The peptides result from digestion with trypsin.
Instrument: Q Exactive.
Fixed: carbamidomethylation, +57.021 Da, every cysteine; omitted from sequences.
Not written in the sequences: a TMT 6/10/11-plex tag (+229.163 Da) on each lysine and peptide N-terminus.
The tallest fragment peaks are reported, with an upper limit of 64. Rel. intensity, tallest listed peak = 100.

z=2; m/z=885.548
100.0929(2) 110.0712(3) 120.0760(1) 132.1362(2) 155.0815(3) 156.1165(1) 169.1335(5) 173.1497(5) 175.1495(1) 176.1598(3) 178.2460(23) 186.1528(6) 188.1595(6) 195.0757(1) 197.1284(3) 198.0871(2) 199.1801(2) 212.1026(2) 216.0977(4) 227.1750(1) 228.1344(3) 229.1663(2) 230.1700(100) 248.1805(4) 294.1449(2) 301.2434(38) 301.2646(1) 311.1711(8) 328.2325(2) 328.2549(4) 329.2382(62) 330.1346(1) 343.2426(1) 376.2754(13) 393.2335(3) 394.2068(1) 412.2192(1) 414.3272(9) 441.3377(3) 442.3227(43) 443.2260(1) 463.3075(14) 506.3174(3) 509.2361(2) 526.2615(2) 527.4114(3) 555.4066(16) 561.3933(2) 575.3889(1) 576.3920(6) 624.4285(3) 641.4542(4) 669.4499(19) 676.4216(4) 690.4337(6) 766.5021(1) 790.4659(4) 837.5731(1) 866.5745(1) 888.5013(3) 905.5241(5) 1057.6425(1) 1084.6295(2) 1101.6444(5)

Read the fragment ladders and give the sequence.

A precursor at m/z 885.548 with charge 2+ means a neutral mass of 1769.081 Da.

y ladder, starting at 19.018 for water plus a proton, read from the C-terminus:
y1 376.2754: +357.2576 = K(+229.16)
y2 463.3075: +87.0321 = S
y3 576.3920: +113.0845 = L/I
y4 690.4337: +114.0417 = N
y6 905.5241: +215.0904 = a gap, perhaps N + T, or Q + S
y8 1101.6444: +196.1203 = a gap, perhaps P + V
How far from the last y ion to MH+? 668.44 = a stretch of undetermined residues

b series, read from the N-terminus, beginning at a proton (1.007):
b1 329.2382: +328.2309 = V with the terminal +229.16
b2 442.3227: +113.0845 = L/I
b3 555.4066: +113.0839 = L/I
b4 669.4499: +114.0433 = N
b5 766.5021: +97.0522 = P

Between the cleavages of b 766.5021 and y 905.5241, by the precursor mass: 99.07 = V

Result: VLLNPV(215.0904 Da)NLSK, incomplete where a mass is shown. Mass does not tell L from I, so L stands for either.

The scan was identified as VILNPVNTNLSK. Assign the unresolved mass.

The gap of 215.0904 is NT, calculated 215.091.
Total: 1769.082 Da calculated, 1769.081 Da from the precursor.

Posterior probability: 99%
Matched peaks: {"intact tag": 230.1700, "b1": 329.2382, "b2": 442.3227, "a1": 301.2434, "b4": 669.4499, "b3": 555.4066, "y2": 463.3075, "y1": 376.2754, "a2": 414.3272, "internal NPV": 311.1711, "y4": 690.4337, "y3": 576.3920, "internal PV-CO": 169.1335, "y8": 1101.6444, "y6": 905.5241, "a4": 641.4542, "internal NT": 216.0977, "y6-NH3": 888.5013, "internal PV": 197.1284, "a3": 527.4114, "internal LN": 228.1344, "y8-NH3": 1084.6295, "internal IL-CO": 199.1801, "internal NT-H2O": 198.0871, "internal NP": 212.1026, "internal PVNTN": 526.2615, "internal NTNL": 443.2260, "b5": 766.5021, "internal IL": 227.1750, "internal PVNT": 412.2192}